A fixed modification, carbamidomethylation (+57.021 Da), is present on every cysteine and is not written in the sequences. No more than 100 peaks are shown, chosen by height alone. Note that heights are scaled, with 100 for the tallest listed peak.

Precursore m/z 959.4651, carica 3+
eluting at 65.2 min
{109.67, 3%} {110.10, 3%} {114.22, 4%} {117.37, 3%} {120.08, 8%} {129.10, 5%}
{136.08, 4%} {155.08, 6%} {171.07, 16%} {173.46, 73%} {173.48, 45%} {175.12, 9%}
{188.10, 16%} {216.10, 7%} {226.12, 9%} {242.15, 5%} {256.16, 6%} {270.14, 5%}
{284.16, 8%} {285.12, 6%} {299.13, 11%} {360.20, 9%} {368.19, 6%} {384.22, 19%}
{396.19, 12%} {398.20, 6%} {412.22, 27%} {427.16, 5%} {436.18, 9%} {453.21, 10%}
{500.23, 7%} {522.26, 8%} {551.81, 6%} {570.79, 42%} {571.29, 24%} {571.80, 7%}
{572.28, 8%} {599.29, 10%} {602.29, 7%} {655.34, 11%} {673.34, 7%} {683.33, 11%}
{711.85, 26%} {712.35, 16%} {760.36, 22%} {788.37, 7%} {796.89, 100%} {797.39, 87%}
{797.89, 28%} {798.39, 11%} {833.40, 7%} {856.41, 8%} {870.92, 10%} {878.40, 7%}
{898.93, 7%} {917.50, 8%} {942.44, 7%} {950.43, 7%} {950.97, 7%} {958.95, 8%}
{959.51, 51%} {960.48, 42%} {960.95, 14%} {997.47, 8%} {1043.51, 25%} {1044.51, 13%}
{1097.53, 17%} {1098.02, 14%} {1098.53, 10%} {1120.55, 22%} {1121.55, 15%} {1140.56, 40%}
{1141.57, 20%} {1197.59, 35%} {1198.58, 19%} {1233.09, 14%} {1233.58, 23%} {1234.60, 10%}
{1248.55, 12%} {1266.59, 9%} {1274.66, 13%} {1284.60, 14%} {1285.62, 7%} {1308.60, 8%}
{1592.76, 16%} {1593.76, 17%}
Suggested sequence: GAP[Oxidation]GLP[Oxidation]GTP[Oxidation]GNIGFP[Oxidation]GPQGPP[Oxidation]GLSGQQGQR
Certainty: 35%
Other contenders: other - 65%
Precursor neutral mass: 2875.373 Da
Ion assignments: 120.08 [imm F], 155.08 [internal GP], 171.07 [internal P[Oxidation]G], 175.12 [y(1)], 226.12 [internal PQ], 284.16 [internal P[Oxidation]GL], 285.12 [internal P[Oxidation]GN], 299.13 [b(4)], 360.20 [y(3)], 384.22 [a(5)], 396.19 [internal P[Oxidation]GPQ], 398.20 [internal P[Oxidation]GNI], 412.22 [b(5)], 453.21 [internal P[Oxidation]GPQG], 522.26 [y(10) 2+], 570.79 [y(11) 2+], 571.29 [y(11) 2+ isotope], 599.29 [y(12) 2+], 602.29 [internal P[Oxidation]GNIGF], 655.34 [a(8)], 673.34 [y(6)], 683.33 [b(8)], 711.85 [y(14) 2+], 712.35 [y(14) 2+ isotope], 760.36 [y(7)], 788.37 [y(16)-NH3 2+], 796.89 [y(16) 2+], 797.39 [y(16) 2+ isotope], 797.89 [y(16) 2+ 2nd isotope], 798.39 [y(16) 2+ 3rd isotope], 856.41 [y(8)-NH3], 898.93 [y(18) 2+], 950.43 [b(11)-NH3], 1043.51 [y(10)], 1044.51 [y(10) isotope], 1097.53 [y(22) 2+], 1098.02 [y(22) 2+ isotope], 1098.53 [y(22) 2+ 2nd isotope], 1140.56 [y(11)], 1141.57 [y(11) isotope], 1197.59 [y(12)], 1198.58 [y(12) isotope], 1233.09 [y(25) 2+], 1233.58 [y(25) 2+ isotope], 1266.59 [b(14)-H2O], 1284.60 [b(14)], 1308.60 [y(13)-NH3], 1592.76 [y(16)], 1593.76 [y(16) isotope]

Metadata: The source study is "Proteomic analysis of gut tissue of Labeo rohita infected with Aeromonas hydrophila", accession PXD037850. The sample is from Labeo rohita. Digestion protease: trypsin. Measured on Orbitrap Fusion (HCD).